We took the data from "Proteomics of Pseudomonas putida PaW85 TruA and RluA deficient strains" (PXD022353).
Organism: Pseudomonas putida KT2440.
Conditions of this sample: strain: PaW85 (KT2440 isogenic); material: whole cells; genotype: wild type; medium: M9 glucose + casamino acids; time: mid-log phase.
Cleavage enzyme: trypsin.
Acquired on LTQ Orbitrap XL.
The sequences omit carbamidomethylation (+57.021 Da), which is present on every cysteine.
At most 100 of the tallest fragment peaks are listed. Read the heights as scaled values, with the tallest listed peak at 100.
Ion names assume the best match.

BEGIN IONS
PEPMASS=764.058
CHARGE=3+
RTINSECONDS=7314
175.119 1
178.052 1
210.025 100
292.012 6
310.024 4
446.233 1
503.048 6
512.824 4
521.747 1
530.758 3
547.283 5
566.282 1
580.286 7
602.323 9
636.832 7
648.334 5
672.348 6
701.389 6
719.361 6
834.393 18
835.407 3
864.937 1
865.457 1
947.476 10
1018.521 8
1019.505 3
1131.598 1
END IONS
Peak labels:
ion	m/z
y_4	446.23
y_5	547.28
y_6	648.33
y_7	719.36
y_8	834.39
y_9	947.48
y_10	1018.52
y_11	1131.60
b_10++	530.76
b_11++	580.29
b_12++	636.83
b_13++	672.35
b_10-H2O++	521.75
Proposed peptide: SKLDHTYGASVLALDATTGNQK (90%)
Formula: C98H160N28O35
Intensity explained: 35%
Cleavages seen: 9 of 21
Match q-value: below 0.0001
Protein: Quinate dehydrogenase (Quinone) (quiA, Q88GZ6)
Protein positions: 445-466
Order not shown by the fragments: S1-S10, G19-K22